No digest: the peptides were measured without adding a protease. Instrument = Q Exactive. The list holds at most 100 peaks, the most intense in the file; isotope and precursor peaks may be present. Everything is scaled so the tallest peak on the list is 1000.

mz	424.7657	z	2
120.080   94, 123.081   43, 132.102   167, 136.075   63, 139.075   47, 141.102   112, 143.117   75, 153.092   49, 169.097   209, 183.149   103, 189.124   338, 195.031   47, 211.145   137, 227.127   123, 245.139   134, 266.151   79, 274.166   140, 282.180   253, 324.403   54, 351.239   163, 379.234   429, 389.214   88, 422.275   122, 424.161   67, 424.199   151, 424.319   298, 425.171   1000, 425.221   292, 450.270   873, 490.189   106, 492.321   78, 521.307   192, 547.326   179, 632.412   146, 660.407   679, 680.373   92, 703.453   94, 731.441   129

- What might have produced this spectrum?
  - PAPLLPAAV, probability 85%
- APLPAPLAV, probability 5%

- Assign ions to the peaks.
  141.102 (a2), 169.097 (b2), 189.124 (y2), 266.151 (b3), 282.180 (int APL), 351.239 (a4), 379.234 (b4), 492.321 (b5), 632.412 (a7), 660.407 (b7), 703.453 (a8), 731.441 (b8)

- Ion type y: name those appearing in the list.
  y2.

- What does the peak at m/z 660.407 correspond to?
  m/z 660.407 is due to b7, that is, the first 7 residues (PAPLLPA), charge 1+.